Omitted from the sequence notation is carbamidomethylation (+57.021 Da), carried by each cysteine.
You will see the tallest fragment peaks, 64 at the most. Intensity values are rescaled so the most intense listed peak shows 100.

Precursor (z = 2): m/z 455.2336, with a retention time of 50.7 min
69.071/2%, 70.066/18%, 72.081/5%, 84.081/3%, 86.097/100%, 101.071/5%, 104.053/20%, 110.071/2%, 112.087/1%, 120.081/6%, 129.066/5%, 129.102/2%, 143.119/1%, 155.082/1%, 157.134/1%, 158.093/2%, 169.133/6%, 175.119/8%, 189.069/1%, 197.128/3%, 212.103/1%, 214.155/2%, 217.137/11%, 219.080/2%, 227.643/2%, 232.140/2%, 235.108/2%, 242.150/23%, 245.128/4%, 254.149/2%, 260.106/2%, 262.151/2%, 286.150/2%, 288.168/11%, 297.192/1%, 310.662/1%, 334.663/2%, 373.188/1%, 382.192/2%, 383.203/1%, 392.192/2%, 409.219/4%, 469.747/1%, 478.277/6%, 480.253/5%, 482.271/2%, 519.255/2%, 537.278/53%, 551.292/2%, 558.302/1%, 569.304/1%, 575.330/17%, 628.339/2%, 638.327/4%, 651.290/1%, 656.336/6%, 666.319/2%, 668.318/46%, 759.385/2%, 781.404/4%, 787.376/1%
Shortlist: {"GAIMGAFSR": 0.99}
Formula: C39H64N12O11S | Monoisotopic mass: 908.4538 Da | Mass error: -1.3 ppm | Bonds covered: 7 of 8 | Order not fixed by the main ion series: G1-A2
Peak assignments: 86.097 (immonium L/I); 101.071 (a2); 104.053 (immonium M); 112.087 (immonium R-NH3); 120.081 (immonium F); 129.066 (b2); 158.093 (y1-NH3); 175.119 (y1); 189.069 (internal-MG); 214.155 (a3); 235.108 (internal-FS); 242.150 (b3); 245.128 (y2-NH3); 260.106 (internal-MGA); 262.151 (y2); 334.663 (y6²⁺); 373.188 (b4); 392.192 (y3-NH3); 409.219 (y3); 480.253 (y4); 537.278 (y5); 651.290 (y6-NH3); 668.318 (y6); 781.404 (y7)

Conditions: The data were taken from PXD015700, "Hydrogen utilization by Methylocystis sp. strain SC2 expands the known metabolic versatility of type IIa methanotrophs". This one is from Methylocystis hydrogenophila. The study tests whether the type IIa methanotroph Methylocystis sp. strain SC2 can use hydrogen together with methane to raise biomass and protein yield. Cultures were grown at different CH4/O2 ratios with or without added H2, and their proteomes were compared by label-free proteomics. Experimental condition: strain: SC2; material: cells. The digest was prepared with trypsin. Instrument | Q Exactive.